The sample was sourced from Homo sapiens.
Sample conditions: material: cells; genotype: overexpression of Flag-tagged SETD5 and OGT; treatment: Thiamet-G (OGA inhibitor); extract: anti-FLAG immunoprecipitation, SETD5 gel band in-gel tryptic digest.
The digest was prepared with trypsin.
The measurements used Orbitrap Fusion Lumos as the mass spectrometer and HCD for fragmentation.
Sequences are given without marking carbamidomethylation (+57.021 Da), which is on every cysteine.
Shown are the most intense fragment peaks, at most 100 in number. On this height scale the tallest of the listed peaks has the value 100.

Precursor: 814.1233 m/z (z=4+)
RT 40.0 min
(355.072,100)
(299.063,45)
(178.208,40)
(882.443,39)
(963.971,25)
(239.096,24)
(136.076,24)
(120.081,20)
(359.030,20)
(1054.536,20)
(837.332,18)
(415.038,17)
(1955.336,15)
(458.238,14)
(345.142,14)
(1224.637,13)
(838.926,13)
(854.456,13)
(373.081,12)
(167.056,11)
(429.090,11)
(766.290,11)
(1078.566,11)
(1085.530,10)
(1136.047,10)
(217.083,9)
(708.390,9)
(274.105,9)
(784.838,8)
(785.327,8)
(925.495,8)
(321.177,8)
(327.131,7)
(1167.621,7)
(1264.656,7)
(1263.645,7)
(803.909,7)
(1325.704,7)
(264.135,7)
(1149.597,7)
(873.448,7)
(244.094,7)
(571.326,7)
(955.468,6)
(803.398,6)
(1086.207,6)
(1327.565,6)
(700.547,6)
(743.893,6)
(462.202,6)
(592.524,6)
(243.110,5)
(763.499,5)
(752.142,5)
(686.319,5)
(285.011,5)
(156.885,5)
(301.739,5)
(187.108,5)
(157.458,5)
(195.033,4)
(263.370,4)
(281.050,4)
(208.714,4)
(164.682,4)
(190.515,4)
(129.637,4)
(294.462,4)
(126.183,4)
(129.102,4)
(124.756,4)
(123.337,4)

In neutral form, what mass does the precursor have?
By the relation M = (m/z − 1.00728) × 4, M is 3252.464 Da.

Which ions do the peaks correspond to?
[(882.443, "y16++"), (963.971, "y17++"), (136.076, "immonium Y"), (120.081, "immonium F"), (837.332, "b7"), (458.238, "y4"), (345.142, "b3"), (838.926, "y15++"), (766.290, "b6"), (1078.566, "y9"), (217.083, "b2"), (708.390, "y6"), (274.105, "internal-SAD"), (321.177, "y3"), (327.131, "b3-H2O"), (1264.656, "y11 isotope"), (1263.645, "y11"), (1149.597, "y10"), (873.448, "y16-H2O++"), (571.326, "y5"), (955.468, "y17-NH3++"), (803.398, "y14++"), (1327.565, "b11"), (129.102, "y1-H2O")]

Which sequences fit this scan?
TDQYEEAFTNQYSADVQNALEQHLHSSK (0.99)

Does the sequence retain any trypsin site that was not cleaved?
Missed cleavages: none.